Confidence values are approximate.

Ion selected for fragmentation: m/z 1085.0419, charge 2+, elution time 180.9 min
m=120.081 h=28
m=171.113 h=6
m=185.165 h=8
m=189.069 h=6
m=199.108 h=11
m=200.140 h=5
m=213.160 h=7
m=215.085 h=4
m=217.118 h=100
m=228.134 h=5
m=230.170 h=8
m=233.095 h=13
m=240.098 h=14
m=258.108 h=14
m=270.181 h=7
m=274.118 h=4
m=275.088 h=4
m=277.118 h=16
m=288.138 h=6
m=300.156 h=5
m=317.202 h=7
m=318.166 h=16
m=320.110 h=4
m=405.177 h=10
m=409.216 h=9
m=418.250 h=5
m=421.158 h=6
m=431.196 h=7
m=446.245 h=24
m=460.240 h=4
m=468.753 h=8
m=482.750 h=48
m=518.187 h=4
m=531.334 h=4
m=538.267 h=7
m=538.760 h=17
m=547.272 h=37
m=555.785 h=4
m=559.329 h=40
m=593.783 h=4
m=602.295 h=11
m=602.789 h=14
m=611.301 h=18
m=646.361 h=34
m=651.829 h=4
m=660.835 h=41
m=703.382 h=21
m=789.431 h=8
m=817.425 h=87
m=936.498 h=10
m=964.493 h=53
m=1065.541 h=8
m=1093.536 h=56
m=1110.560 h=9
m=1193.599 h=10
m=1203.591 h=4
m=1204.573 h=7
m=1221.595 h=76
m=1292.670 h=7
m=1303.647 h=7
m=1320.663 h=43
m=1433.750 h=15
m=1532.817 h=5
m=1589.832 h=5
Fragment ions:
mz,ion
217.12,y2
817.43,b6
1221.60,b9
1093.54,b8
964.49,b7
1320.66,b10
559.33,b3
646.36,b4
120.08,Imm-F
446.25,b2
703.38,b5
318.17,y3
277.12,int FE
1433.75,b11
258.11,int EQ
240.10,int EQ-H2O
233.10,int MT
199.11,y2-H2O
1193.60,a9
936.50,a7
405.18,int FEQ
185.17,int VI-CO
789.43,a6
230.17,cleaved tag
1065.54,a8
1204.57,b9-NH3
270.18,int IVG
1303.65,b10-NH3
431.20,y4-H2O
1292.67,a10
317.20,b1
213.16,int VI
421.16,int GMMT
189.07,int GM
288.14,int VGM
228.13,int QV
300.16,y3-H2O
1589.83,b13
200.14,int QV-CO
1532.82,b12
418.25,a2
215.09,int MT-H2O
1203.59,b9-H2O
320.11,int GMM
531.33,a3
Possible sequences:
* (+229.16)-SELSGNFEQVIVGMMTPT (prob. 99%)
Modifications: a TMT 6/10/11-plex tag on the N-terminus | Elemental formula: C91[13C]4H154N21[15N]O31S2 | Monoisotopic mass: 2168.0696 Da | Precursor error: -0.2 ppm | Explained intensity: 77% | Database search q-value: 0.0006 | Order not shown by the fragments: P17-T18

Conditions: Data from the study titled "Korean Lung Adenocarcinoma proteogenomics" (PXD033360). The specimen is from Homo sapiens. Experimental condition: material: lung tissue; clinical group: never-smoker lung adenocarcinoma without EGFR or ALK alteration; extract: tryptic peptides, high-pH reversed-phase fraction, global proteome; fraction: 4. Enzyme used for proteolysis: trypsin. The measurements used Q Exactive as the mass spectrometer and HCD for fragmentation.